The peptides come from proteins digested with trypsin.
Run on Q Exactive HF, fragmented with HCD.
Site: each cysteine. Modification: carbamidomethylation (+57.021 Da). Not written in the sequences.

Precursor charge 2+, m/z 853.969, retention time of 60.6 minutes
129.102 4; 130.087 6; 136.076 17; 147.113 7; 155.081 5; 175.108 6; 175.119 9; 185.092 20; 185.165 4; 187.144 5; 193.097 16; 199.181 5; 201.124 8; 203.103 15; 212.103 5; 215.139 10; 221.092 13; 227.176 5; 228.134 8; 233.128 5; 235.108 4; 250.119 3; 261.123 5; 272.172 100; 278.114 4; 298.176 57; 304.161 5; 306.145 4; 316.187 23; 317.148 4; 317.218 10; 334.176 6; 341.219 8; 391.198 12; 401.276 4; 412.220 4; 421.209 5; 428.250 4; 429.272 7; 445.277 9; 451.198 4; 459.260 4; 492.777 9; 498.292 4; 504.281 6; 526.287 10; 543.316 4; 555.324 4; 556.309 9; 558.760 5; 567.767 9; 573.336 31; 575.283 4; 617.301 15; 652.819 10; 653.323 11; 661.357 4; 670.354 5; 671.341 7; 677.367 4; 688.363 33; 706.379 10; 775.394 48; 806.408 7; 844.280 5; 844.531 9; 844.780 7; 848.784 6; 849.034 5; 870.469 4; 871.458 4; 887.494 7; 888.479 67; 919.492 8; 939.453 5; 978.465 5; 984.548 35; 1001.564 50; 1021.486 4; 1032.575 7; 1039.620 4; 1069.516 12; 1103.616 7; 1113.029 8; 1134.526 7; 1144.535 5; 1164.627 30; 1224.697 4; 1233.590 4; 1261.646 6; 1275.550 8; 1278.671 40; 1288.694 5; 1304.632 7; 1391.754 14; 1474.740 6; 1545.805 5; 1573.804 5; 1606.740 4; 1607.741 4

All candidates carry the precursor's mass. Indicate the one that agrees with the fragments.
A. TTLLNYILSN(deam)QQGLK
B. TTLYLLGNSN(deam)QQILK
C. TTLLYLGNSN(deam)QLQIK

TTLLNYILSN(deam)QQGLK, option A.

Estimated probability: 99%
Interpreted peaks: 129.102 = y1-H2O, 130.087 = y1-NH3, 136.076 = immonium Y, 147.113 = y1, 175.108 = a2, 185.092 = b2-H2O, 187.144 = internal-TL-CO, 199.181 = internal-LL-CO, 201.124 = internal-LS, 203.103 = b2, 215.139 = internal-TL, 227.176 = internal-LL, 228.134 = internal-LN, 250.119 = internal-NY-CO, 278.114 = internal-NY, 298.176 = b3-H2O, 316.187 = b3, 317.218 = y3, 341.219 = internal-LLN, 391.198 = internal-LNY, 401.276 = a4, 428.250 = y4-NH3, 429.272 = b4, 445.277 = y4, 492.777 = y9-NH3(2+), 504.281 = internal-LLNY, 526.287 = b5-NH3, 543.316 = b5, 556.309 = y5-NH3, 573.336 = y5, 671.341 = y6-NH3, 688.363 = y6, 706.379 = b6, 775.394 = y7, 870.469 = y8-H2O, 871.458 = y8-NH3, 888.479 = y8, 1001.564 = y9, 1164.627 = y10, 1261.646 = y11-NH3, 1278.671 = y11, 1391.754 = y12